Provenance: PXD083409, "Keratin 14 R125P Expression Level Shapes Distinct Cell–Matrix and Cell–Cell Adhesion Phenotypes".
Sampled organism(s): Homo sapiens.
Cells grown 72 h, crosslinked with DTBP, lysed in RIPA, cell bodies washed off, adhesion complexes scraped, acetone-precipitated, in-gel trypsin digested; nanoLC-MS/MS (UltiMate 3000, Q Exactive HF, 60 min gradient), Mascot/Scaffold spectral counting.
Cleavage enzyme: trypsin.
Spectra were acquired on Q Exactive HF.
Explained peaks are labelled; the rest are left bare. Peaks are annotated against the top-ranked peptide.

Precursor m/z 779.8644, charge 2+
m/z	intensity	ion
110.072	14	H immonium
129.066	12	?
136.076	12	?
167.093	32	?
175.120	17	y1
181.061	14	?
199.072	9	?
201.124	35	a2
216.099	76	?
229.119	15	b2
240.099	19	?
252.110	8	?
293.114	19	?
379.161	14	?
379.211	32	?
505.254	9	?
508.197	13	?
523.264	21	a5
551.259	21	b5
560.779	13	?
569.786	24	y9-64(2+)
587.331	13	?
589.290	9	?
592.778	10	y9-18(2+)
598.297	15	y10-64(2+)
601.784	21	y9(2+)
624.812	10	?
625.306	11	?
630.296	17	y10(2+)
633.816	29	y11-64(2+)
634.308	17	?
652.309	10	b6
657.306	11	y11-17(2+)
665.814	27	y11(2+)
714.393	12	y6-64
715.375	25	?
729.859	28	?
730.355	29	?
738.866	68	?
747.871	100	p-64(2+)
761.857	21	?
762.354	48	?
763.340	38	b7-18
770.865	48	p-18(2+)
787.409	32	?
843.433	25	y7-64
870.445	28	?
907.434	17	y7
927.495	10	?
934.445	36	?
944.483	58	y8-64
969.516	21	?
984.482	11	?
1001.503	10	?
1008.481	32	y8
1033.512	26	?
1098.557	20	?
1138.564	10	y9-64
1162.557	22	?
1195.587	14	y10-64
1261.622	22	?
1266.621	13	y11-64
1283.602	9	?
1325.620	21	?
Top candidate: EVAGH(+57.02)TEQLQM(+15.99)SR
Certainty: strong
PTMs: carbamidomethylation on H5 and oxidation on M11 | Molecular formula: C62H103N21O24S | Mass error: -4.0 ppm | Share of listed intensity explained: 44% | Species: Homo sapiens | Measured neutral mass: 1557.714 Da | Order not shown by the fragments: E1-V2, E7-S12